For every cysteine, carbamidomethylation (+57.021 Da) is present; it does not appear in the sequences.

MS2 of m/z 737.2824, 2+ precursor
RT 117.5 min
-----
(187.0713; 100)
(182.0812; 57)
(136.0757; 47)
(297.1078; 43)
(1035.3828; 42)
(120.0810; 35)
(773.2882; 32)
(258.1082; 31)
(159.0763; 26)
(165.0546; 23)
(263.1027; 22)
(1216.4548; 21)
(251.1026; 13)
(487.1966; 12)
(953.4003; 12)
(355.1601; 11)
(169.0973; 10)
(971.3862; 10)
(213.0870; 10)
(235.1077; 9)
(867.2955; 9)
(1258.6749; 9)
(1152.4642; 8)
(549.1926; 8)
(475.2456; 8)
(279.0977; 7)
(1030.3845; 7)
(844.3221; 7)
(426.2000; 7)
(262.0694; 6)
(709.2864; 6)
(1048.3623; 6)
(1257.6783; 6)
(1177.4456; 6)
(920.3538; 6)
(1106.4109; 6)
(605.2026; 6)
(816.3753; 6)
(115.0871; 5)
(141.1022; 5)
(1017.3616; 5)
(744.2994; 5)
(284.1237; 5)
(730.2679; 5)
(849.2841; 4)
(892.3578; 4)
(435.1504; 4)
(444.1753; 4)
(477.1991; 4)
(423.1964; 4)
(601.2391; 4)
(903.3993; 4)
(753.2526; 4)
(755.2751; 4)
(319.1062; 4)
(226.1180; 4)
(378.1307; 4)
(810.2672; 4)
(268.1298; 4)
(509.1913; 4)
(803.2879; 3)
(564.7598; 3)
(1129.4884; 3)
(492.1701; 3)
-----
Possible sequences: {"DAAPAGGGM[+15.9949]GGGDFDY": "99%"}
Modified residues: oxidation on M9; Monoisotopic mass: 1472.5514 Da; Mass error: -0.8 ppm; Intensity explained: 63%; Backbone bonds with an ion: 8 of 15; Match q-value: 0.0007
Fragment ions: Imm-F at 120.0810 | Imm-Y at 136.0757 | internal AP-28 at 141.1022 | a2 at 159.0763 | internal AP at 169.0973 | y1 at 182.0812 | b2 at 187.0713 | internal PAG at 226.1180 | internal DF-28 at 235.1077 | b3 at 258.1082 | internal DF at 263.1027 | y2-18 at 279.0977 | y2 at 297.1078 | internal GGGM[+15.9949] at 319.1062 | b4 at 355.1601 | internal DFD at 378.1307 | b5 at 426.2000 | internal GDFD at 435.1504 | y3 at 444.1753 | internal PAGGGM[+15.9949] at 487.1966 | y7 at 730.2679 | b9 at 744.2994 | b13 at 1030.3845 | y11 at 1048.3623 | y13-64 at 1152.4642 | b14 at 1177.4456 | y13 at 1216.4548

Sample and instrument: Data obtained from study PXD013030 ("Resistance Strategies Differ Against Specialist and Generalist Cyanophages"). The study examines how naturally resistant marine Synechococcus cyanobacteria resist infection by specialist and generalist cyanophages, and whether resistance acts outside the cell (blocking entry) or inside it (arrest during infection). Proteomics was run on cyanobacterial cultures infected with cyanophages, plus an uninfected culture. Experimental condition: organism: Synechococcus; treatment: uninfected. Enzyme used for proteolysis: trypsin. Precursors were fragmented using HCD; instrument: Q Exactive.